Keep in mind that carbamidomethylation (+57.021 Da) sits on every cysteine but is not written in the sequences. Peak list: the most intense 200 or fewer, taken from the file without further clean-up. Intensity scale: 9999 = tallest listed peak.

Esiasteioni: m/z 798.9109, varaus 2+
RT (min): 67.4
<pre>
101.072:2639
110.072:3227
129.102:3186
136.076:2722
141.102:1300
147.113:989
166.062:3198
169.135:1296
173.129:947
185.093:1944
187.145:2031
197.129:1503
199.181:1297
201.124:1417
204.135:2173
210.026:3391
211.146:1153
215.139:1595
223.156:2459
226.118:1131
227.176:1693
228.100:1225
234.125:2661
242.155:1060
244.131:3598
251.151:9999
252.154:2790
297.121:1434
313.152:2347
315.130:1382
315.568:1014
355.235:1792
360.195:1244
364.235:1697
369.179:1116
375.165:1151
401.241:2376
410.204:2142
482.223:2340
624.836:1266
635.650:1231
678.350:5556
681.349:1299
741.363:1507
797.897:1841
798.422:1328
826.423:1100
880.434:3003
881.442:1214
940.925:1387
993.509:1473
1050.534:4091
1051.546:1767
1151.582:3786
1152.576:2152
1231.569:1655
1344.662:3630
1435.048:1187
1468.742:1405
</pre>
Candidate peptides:
* GSTSLTGLTTPVYDGK, 99%
Matched intensity: 30% | Bonds covered: 8 of 15 | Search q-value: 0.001 | Precursor neutral mass: 1595.807 Da | Residues the ladder does not order: G1-L5, P11-V12, Y13-D14
Peak labels: 129.102 y1-H2O, 136.076 Y immonium, 147.113 y1, 204.135 y2, 228.100 b3-H2O, 315.130 b4-H2O, 482.223 y4, 678.350 y6, 880.434 y8, 881.442 y8 M+1, 993.509 y9, 1050.534 y10, 1051.546 y10 M+1, 1151.582 y11, 1152.576 y11 M+1

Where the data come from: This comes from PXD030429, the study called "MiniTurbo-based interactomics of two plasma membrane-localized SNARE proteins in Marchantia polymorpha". Organism(s): Marchantia polymorpha. The digestion used trypsin. Instrument: Q Exactive, HCD.